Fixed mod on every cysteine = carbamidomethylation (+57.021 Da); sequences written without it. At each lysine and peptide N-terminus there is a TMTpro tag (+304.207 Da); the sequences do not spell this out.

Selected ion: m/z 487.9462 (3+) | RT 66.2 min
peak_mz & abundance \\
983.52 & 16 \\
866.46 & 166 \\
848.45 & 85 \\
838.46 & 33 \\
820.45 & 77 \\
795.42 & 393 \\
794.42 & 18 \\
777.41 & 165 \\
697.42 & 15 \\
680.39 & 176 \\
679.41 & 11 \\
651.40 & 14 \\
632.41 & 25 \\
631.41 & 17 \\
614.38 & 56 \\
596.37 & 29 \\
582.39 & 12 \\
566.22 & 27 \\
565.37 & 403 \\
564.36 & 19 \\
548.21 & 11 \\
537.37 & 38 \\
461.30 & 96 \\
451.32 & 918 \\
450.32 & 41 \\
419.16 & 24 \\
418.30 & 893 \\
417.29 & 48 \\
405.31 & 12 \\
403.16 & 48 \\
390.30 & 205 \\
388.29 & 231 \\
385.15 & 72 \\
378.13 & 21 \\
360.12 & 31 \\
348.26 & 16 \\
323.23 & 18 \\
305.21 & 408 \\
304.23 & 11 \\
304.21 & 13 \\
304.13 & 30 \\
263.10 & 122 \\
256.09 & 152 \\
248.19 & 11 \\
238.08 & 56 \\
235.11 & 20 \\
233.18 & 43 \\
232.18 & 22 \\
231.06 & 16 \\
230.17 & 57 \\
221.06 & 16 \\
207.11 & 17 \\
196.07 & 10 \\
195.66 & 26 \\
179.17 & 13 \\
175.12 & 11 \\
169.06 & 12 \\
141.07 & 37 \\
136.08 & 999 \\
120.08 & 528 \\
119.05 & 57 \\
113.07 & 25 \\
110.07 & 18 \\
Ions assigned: nothing assigned
Best hit: unassigned
Precursor neutral mass: 1460.817 Da

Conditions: Sample source (organism): Rattus norvegicus. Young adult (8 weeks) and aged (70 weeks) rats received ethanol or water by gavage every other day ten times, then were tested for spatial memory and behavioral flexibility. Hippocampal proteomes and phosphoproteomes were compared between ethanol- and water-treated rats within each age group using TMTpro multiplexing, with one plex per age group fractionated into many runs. Proteins were digested with trypsin. Measured on Q Exactive HF.